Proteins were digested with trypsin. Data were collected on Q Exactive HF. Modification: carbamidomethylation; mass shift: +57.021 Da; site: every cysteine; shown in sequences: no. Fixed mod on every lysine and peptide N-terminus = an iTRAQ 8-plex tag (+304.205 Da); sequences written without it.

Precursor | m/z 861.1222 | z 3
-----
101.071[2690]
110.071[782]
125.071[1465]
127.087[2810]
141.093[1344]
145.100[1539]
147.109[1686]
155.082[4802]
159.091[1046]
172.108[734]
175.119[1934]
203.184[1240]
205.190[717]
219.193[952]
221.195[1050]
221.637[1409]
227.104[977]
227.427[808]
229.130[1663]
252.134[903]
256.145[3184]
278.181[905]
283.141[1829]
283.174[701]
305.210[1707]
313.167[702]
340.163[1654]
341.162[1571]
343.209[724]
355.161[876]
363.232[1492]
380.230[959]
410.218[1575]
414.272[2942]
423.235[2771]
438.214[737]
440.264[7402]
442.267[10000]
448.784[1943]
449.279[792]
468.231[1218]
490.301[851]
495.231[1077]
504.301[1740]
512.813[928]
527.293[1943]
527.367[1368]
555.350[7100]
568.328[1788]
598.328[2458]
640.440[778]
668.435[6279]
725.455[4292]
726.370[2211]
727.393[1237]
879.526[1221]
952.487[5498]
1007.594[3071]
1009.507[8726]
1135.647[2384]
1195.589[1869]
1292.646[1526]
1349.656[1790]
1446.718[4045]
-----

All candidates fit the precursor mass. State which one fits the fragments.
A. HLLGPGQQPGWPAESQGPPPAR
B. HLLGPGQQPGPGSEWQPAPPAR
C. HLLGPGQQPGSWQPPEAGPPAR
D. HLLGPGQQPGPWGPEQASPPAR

D, which is HLLGPGQQPGPWGPEQASPPAR. Series b and y, matched ions: 20 for A, 20 for B, 19 for C and 24 for D.

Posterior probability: 0.99
Matched peaks: 175.119 y1; 343.209 y3; 172.108 y3(2+); 440.264 y4; 527.293 y5; 598.328 y6; 952.487 y9; 1009.507 y10; 1195.589 y11; 1292.646 y12; 1349.656 y13; 1446.718 y14; 442.267 b1; 221.637 b1(2+); 555.350 b2; 278.181 b2(2+); 668.435 b3; 725.455 b4; 363.232 b4(2+); 879.526 b6; 1007.594 b7; 504.301 b7(2+); 1135.647 b8; 568.328 b8(2+); 229.130 y2-NH3; 423.235 y4-NH3; 468.231 y9-NH3(2+); 414.272 a1; 527.367 a2; 640.440 a3; 127.087 int(GP-CO); 155.082 int(GP); 227.104 int(PE); 252.134 int(PGP); 283.141 int(PGQ); 340.163 int(GPGQ); 341.162 int(GPW); 355.161 int(PEQ); 438.214 int(PGPW); 101.071 Imm-Q; 110.071 Imm-H; 159.091 Imm-W; 305.210 tag ion